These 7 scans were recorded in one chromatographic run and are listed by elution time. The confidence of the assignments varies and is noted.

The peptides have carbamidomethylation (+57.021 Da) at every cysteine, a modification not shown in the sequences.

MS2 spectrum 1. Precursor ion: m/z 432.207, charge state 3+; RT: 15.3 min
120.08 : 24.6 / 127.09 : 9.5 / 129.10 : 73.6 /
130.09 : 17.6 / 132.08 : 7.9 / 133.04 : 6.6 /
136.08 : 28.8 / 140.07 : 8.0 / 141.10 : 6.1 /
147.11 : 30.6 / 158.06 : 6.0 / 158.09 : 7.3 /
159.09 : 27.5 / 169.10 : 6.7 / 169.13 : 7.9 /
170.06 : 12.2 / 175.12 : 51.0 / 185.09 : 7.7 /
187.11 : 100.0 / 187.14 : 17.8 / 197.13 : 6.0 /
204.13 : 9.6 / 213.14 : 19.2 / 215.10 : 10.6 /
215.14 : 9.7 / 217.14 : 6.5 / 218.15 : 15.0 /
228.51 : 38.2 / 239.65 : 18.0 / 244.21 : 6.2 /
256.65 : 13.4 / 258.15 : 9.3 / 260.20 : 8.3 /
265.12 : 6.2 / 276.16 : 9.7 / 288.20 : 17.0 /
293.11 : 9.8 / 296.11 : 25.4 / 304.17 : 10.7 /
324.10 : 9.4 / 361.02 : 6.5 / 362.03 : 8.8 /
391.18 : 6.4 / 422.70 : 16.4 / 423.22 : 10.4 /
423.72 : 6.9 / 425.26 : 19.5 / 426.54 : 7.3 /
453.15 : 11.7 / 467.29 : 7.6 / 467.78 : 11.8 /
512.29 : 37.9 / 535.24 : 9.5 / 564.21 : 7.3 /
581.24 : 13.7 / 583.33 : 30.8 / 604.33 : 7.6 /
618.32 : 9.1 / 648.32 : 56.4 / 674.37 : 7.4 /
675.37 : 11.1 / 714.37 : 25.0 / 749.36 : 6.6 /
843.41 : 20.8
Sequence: KCYEMASHLR (99%)
Molecular formula: C54H87N17O16S2
Share of listed intensity explained: 29%
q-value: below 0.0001
From protein: Profilin-1 (PFN1, P07737)
Precursor neutral mass: 1293.599 Da
Stretches of unproven order: K1-Y3
Marked peaks:
y1 175.12
y4 512.29
y5 583.33
immonium Y 136.08
y6 714.37
y7 843.41
y3 425.26
y3^2+ 213.14
y2 288.20
b4 581.24
y4^2+ 256.65
internal CYE 453.15
y1-NH3 158.09
b4-NH3 564.21
immonium C(cam) 133.04

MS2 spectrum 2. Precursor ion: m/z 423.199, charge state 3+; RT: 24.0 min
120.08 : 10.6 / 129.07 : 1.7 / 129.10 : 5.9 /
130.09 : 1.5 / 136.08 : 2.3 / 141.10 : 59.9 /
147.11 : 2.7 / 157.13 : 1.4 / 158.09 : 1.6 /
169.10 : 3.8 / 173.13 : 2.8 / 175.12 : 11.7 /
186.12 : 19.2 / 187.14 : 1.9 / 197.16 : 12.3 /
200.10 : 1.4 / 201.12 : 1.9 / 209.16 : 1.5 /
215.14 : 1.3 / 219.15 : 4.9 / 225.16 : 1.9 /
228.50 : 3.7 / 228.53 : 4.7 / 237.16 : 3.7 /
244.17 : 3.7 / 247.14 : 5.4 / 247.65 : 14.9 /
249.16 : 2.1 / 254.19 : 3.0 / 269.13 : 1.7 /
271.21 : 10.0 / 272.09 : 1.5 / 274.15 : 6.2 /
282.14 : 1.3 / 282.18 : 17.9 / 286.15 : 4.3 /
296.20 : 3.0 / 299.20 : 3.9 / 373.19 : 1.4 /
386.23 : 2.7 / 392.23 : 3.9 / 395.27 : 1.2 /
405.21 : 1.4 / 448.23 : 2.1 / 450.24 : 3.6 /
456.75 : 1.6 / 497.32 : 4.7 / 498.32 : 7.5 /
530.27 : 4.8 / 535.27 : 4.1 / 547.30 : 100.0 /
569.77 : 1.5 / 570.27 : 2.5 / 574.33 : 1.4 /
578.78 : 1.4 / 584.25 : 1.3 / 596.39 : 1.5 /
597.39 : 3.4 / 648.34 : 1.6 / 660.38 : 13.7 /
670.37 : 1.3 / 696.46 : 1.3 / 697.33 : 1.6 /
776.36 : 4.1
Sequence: QESSSSVNTSNK (55%) / something unlisted (45%)
Precursor neutral mass: 1266.575 Da
Marked peaks:
y1-H2O 129.10
y1 147.11
y11^2+ 570.27
y1-NH3 130.09
y5^2+ 282.14

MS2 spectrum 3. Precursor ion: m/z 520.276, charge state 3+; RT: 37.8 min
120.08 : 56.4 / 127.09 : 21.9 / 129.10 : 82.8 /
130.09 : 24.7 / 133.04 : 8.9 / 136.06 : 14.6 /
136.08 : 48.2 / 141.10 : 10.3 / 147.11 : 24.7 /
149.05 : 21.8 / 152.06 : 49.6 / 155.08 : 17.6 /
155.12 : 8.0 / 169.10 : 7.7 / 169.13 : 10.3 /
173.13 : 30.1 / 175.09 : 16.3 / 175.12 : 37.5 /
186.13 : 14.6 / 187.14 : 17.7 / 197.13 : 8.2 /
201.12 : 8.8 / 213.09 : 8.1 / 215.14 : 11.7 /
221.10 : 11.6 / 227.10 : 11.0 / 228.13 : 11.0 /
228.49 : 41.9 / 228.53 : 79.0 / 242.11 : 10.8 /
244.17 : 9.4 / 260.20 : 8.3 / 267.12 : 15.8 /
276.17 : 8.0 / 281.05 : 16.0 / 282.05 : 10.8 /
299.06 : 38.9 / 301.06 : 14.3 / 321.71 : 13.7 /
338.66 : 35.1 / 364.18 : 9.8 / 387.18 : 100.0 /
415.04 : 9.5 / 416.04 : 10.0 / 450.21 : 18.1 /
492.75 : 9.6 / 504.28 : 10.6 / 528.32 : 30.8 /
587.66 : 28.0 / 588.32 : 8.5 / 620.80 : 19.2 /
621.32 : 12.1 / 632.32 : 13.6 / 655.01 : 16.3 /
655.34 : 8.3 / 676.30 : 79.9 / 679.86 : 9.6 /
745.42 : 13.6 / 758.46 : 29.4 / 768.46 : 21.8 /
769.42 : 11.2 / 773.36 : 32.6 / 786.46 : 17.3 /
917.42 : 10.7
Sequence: RFKIPGSPPESMGR (90%)
Molecular formula: C68H111N21O19S
Share of listed intensity explained: 31%
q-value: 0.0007
From protein: Rab GDP dissociation inhibitor beta (GDI2, P50395)
Precursor neutral mass: 1557.806 Da
Stretches of unproven order: R1-P5, G6-S7, P9-E10, S11-G13
Marked peaks:
y7^2+ 387.18
y6 676.30
immonium F 120.08
y1 175.12
y6^2+ 338.66
y7 773.36
b7-H2O 768.46
y4 450.21
b7 786.46
b5^2+ 321.71
internal PGS 242.11
y9 917.42
b12-H2O^2+ 655.34

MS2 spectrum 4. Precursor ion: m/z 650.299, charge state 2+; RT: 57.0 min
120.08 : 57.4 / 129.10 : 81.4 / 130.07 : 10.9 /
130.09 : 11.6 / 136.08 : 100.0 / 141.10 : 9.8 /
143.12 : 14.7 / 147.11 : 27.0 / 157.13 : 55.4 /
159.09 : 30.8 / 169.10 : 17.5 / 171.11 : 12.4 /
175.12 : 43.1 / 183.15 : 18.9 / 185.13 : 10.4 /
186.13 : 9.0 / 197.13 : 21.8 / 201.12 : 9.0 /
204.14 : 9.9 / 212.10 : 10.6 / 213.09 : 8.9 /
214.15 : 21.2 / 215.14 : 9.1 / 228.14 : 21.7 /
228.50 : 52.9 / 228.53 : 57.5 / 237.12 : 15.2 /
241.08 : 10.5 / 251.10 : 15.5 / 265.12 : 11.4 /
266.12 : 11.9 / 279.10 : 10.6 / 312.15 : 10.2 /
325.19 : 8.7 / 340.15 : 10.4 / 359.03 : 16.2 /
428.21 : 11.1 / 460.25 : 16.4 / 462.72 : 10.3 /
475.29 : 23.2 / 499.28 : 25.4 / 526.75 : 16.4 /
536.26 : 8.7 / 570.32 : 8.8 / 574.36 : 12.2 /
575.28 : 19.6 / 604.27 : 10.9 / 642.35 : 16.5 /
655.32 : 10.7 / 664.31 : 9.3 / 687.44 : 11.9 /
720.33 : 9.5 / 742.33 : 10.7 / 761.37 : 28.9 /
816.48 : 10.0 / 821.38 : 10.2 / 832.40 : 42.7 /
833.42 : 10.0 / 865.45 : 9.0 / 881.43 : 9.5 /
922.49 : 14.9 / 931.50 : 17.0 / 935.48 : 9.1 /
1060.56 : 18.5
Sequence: (pyro)-QEVQAWDGEVR (99%)
Molecular formula: C56H82N16O20
Share of listed intensity explained: 18%
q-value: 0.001
From protein: Ubiquitin carboxyl-terminal hydrolase 5 (USP5, P45974)
Precursor neutral mass: 1298.583 Da
Stretches of unproven order: Q1-E2, G8-V10
Marked peaks:
y1 175.12
y7 832.40
immonium W 159.09
y6 761.37
y5 575.28
y4 460.25
b2 241.08
b3 340.15
a3 312.15
a2 213.09

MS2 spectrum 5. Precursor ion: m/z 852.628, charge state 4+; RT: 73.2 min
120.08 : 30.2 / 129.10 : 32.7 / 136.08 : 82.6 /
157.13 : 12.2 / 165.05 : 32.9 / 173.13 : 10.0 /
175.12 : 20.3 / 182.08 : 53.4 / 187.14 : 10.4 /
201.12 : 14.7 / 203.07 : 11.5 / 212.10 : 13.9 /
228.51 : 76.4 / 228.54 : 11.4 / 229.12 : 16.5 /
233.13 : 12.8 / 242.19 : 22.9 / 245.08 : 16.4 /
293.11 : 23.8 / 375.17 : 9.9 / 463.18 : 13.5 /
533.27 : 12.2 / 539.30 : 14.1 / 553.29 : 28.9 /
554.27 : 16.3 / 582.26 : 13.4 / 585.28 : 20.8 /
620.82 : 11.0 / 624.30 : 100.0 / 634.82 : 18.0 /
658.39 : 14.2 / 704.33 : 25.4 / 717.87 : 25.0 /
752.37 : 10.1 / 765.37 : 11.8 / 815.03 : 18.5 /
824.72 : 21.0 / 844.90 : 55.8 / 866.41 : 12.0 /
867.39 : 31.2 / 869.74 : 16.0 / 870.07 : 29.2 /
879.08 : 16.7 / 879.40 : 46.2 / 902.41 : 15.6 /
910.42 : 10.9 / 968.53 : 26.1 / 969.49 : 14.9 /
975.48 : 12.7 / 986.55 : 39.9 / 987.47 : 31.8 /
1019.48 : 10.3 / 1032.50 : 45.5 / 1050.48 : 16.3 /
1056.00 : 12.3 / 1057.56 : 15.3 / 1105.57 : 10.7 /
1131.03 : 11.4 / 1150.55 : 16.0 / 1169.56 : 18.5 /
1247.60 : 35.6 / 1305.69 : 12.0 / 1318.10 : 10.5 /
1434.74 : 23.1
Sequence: AIDGLDRNLHYFNSDSFASHPNYPYSDEY (90%)
Molecular formula: C153H207N39O51
Share of listed intensity explained: 31%
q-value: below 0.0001
From protein: Aldo-keto reductase family 1 member C3 (AKR1C3, P42330)
Precursor neutral mass: 3406.483 Da
Stretches of unproven order: A1-D6, R7-L9, F12-N13, S14-D15, S16-H20, P21-N22, P24-E28
Marked peaks:
immonium Y 136.08
y1 182.08
b23^3+ 13C 879.40
immonium F 120.08
b10^2+ 553.29
b9 968.53
y2-H2O 293.11
b22^3+ 824.72
b6 585.28
b11^2+ 634.82
b23^3+ 879.08
internal PYSD 463.18
a2 157.13
b15^2+ 866.41
b13^2+ 765.37
b20^2+ 1131.03
b10 1105.57
b23^2+ 1318.10
internal PNY 375.17

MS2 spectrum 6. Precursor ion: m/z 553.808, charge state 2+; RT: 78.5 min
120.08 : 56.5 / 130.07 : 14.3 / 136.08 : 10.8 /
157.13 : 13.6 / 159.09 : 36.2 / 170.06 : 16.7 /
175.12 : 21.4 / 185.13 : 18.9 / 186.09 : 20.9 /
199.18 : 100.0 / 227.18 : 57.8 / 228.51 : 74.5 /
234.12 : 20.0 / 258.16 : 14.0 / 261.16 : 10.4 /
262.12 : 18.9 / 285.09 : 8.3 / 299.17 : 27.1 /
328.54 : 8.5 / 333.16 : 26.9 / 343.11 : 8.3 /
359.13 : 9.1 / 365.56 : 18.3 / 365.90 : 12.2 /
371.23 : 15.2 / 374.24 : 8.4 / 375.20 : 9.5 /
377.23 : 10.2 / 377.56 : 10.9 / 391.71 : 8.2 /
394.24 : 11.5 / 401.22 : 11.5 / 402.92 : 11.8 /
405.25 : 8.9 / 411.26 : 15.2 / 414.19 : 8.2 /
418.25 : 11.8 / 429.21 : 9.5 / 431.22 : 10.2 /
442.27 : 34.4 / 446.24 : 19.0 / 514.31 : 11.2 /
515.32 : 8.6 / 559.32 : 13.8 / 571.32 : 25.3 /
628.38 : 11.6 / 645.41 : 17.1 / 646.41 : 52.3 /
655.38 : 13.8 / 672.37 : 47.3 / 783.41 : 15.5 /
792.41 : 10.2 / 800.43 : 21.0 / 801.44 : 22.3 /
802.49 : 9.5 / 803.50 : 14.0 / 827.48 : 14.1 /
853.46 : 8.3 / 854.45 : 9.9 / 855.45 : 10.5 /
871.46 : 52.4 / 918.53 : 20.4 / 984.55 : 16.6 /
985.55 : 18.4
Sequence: QGFLKSRDR (90%)
Molecular formula: C47H79N17O14
Share of listed intensity explained: 15%
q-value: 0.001
From protein: DENN domain-containing protein 4C (DENND4C, Q5VZ89)
Precursor neutral mass: 1105.601 Da
Stretches of unproven order: Q1-G2, K5-D8
Marked peaks:
immonium F 120.08
b3 333.16
y1 175.12
b7-NH3 800.43
b2 186.09
b4 446.24
a4 418.25
b4-NH3 429.21

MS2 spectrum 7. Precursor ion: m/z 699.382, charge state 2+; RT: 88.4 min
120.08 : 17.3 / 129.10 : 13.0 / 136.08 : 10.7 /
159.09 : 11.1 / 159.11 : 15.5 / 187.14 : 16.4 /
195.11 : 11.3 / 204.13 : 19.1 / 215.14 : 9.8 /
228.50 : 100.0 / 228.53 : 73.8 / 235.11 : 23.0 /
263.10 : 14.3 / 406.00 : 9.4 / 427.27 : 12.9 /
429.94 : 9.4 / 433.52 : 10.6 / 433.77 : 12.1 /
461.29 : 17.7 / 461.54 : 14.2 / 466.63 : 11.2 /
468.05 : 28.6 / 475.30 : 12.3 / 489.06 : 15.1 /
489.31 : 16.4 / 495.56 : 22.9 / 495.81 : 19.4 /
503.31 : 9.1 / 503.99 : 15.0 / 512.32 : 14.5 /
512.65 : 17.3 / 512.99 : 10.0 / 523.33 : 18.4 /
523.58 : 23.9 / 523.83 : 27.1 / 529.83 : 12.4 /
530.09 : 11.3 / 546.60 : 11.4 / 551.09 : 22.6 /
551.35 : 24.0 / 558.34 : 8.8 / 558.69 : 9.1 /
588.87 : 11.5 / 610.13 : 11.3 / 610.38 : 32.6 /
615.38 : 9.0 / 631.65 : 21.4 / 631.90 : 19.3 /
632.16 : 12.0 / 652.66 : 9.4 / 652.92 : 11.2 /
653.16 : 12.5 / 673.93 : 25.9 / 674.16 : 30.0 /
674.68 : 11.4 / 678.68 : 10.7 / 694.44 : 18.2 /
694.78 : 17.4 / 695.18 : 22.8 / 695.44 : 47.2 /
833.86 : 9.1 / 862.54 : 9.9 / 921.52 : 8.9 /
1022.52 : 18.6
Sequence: LTDFNFLMVLGK (90%)
Molecular formula: C66H104N14O17S
Share of listed intensity explained: 7%
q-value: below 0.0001
Precursor neutral mass: 1396.749 Da
Stretches of unproven order: L1-T2, D3-F4, N5-L10, G11-K12
Marked peaks:
y2 204.13
immonium F 120.08
a2 187.14
y1-H2O 129.10
b2 215.14
y8 921.52

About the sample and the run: The biological material was derived from Homo sapiens. Conditions of this sample: strain: A549; material: cells. The protein sample was treated with trypsin for digestion. The instrument was Orbitrap Exploris 480, and the fragmentation method was HCD.